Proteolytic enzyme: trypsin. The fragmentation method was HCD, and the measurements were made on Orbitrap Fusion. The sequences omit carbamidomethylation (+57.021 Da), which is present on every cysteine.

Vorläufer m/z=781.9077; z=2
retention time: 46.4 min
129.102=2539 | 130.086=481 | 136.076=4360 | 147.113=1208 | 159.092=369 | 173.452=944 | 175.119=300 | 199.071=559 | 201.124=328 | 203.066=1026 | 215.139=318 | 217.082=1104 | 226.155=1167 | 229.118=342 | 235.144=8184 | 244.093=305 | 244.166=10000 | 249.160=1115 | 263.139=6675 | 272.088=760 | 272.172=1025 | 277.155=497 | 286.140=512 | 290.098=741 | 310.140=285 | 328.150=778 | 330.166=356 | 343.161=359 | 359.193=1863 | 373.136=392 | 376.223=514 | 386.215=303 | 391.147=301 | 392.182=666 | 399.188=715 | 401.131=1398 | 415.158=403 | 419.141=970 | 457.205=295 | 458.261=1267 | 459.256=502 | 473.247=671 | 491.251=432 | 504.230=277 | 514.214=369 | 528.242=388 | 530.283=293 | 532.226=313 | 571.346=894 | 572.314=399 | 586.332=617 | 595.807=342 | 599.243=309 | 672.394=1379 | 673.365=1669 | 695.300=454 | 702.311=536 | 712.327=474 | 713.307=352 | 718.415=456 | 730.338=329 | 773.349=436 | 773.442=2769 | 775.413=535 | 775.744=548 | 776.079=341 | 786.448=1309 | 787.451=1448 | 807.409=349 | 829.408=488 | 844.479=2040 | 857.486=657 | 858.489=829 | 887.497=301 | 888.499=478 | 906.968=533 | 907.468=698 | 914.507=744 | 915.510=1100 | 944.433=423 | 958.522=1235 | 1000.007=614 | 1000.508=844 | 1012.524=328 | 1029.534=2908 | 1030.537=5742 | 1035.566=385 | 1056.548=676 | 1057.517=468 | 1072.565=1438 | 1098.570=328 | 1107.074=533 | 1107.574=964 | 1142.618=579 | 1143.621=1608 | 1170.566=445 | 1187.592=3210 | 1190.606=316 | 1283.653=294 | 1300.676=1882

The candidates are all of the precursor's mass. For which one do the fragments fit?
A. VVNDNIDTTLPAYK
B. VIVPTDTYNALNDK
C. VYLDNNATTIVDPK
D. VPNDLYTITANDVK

C fits best. Ion matches (b and y): 1 for A, 1 for B, 15 for C and 1 for D.

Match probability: 99%
Assigned peaks:
244.166: y2+
235.144: a2+
263.139: b2+
136.076: Y immonium
1187.592: y11+
773.442: y7+
129.102: y1-H2O+
844.479: y8+
1300.676: y12+
359.193: y3+
1072.565: y10+
672.394: y6+
458.261: y4+
958.522: y9+
147.113: y1+
226.155: y2-H2O+
249.160: YL-CO internal
571.346: y5+
392.182: YLD internal
702.311: b6-NH3+
376.223: b3+
277.155: YL internal
130.086: y1-NH3+
1170.566: y11-NH3+
773.349: b7-NH3+
491.251: b4+
415.158: DNNA internal
343.161: LDN internal
229.118: LD internal
201.124: LD-CO internal
215.139: TI internal
457.205: LDNN internal
1283.653: y12-NH3+
Probably mixed in: SDSELNGALSLSNPR (2+, m/z 780.39): y1+ 175.119, b2+ 203.066, y2+ 272.172, b3+ 290.098, y3+ 386.215, b4+ 419.141, y4+ 473.247, b5+ 532.226, y5+ 586.332, y6+ 673.365, y7+ 786.448, y8+ 857.486, y9+ 914.507